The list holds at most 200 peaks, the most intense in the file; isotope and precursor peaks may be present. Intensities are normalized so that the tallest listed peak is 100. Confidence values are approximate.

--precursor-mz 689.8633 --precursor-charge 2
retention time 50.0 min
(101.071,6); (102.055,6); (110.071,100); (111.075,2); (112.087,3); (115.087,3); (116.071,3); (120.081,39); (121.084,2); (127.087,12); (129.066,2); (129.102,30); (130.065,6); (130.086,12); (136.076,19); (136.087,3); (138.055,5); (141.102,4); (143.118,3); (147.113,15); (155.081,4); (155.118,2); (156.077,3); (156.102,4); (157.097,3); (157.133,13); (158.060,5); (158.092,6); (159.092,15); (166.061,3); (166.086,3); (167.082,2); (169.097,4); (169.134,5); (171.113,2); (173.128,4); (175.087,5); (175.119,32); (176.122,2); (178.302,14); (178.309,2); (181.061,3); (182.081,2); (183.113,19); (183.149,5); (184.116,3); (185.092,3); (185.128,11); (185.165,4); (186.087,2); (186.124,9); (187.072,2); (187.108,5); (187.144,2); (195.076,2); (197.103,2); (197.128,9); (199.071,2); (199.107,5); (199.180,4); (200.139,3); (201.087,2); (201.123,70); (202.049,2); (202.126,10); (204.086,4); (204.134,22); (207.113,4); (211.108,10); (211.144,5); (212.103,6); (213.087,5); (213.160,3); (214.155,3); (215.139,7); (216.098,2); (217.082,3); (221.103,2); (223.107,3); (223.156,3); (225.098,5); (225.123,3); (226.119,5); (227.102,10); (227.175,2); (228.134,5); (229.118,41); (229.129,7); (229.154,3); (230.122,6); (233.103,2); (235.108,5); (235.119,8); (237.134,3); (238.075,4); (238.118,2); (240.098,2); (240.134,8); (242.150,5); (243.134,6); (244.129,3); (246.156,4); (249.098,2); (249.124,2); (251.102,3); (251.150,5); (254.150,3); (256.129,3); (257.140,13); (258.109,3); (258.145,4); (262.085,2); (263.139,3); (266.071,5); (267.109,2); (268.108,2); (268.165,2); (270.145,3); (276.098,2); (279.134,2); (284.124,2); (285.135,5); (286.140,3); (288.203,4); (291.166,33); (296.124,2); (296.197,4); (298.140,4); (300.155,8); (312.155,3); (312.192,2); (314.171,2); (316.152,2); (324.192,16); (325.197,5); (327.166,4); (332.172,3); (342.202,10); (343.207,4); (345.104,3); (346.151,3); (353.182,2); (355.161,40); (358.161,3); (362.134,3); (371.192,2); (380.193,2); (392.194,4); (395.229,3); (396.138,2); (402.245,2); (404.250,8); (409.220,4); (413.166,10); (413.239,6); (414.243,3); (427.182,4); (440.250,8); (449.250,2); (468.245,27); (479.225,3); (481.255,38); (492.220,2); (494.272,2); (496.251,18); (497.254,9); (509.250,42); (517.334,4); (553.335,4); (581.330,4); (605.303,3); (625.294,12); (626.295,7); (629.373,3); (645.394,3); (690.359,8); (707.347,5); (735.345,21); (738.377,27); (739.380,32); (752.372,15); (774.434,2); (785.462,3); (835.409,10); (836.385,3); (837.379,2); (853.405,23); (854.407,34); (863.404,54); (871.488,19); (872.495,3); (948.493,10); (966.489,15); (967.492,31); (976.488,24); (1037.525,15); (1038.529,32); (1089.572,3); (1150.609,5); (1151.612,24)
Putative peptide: EVLALDIESYAR (confident, 99%)
Chemical formula: C61H99N15O21; Theoretical neutral mass: 1377.7140 Da; Error: -1.4 ppm; Bond coverage: 10 of 11; Organism: Scylla paramamosain; Precursor neutral mass: 1377.712 Da; Order not shown by the fragments: E1-V2
Peak annotations: 175.119: y1, 246.156: y2, 409.220: y3, 496.251: y4, 625.294: y5, 738.377: y6, 853.405: y7, 966.489: y8, 1037.525: y9, 1150.609: y10, 229.118: b2, 342.202: b3, 413.239: b4, 158.092: y1-17, 229.129: y2-17, 392.194: y3-17, 479.225: y4-17, 836.385: y7-17, 211.108: b2-18, 324.192: b3-18, 395.229: b4-18, 102.055: a1, 201.123: a2, 300.155: internal ALD, 358.161: internal DIE, 112.087: imm R-17, 136.076: imm Y, 176.122: y1 iso1, 202.126: a2 iso1, 230.122: b2 iso1, 325.197: b3-18 iso1, 343.207: b3 iso1, 414.243: b4 iso1, 497.254: y4 iso1, 626.295: y5 iso1

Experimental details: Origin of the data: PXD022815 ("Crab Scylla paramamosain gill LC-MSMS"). In terms of species, the sample is from Scylla paramamosain. Enzyme used for proteolysis: trypsin. Instrument used: Orbitrap Fusion Lumos. Fragmentation used: HCD.